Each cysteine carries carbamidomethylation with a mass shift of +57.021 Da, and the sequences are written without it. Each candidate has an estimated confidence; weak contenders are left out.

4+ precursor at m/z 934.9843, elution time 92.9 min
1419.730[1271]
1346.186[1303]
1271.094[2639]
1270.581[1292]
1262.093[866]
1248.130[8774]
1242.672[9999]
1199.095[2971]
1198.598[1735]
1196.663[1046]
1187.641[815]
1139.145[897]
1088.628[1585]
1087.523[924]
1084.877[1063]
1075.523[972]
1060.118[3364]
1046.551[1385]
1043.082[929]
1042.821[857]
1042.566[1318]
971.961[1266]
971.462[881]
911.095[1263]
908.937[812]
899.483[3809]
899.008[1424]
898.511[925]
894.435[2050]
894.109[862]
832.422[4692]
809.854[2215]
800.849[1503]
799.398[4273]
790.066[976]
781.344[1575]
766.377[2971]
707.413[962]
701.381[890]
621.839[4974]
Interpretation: SGPTVHFVDEEFDTGPILAQRVVPVFPTDTPKQL
Confidence: 0.90
Runners-up: none close
PTMs: none | Calculated monoisotopic mass: 3735.9148 Da | Bonds covered: 12 of 33 | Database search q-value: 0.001 | Protein match: phosphoribosylglycinamide formyltransferase 1 (CHLRE_12g550700v5, A0A2K3D664) | Location: 228-261 | Protein's organism: Chlamydomonas reinhardtii | Observed mass: 3735.908 Da
Explained peaks:
| m/z | ion |
|---|---|
| 621.84 | y11++ |
| 701.38 | y6 |
| 766.38 | b21+++ |
| 781.34 | b14++ |
| 799.40 | b22+++ |
| 800.85 | b15-H2O++ |
| 809.85 | b15++ |
| 832.42 | b23+++ |
| 898.51 | y16++ |
| 899.01 | y16++ M+1 |
| 899.48 | y8 |
| 971.46 | b18++ |
| 971.96 | b18++ M+1 |
| 1046.55 | y9 |
| 1060.12 | y19++ |
| 1084.88 | b30+++ |
| 1088.63 | y20++ |
| 1139.15 | y21++ |
| 1196.66 | y22++ |
| 1198.60 | b22++ |
| 1199.10 | b22++ M+1 |
| 1242.67 | y11 |
| 1248.13 | b23++ |
| 1346.19 | b25++ |
| 1419.73 | b26++ |

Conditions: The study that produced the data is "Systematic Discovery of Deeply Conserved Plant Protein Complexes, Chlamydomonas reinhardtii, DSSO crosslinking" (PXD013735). Organism: Chlamydomonas reinhardtii. Co-fractionation and crosslinking mass spectrometry to discover conserved protein complexes in Chlamydomonas reinhardtii. A native cell extract was separated by size exclusion chromatography. Each fraction was crosslinked with DSSO and digested with trypsin or chymotrypsin, and each digest was run twice. Recorded for this sample: run type: fraction series; strain: UTEX 90; material: whole-cell native extract; treatment: DSSO crosslinking (0.5 mM, 1 hour); extract: size exclusion chromatography fraction of native extract; fraction: SEC fraction 19. Enzyme: chymotrypsin. Spectra were recorded on Orbitrap Fusion Lumos using CID fragmentation.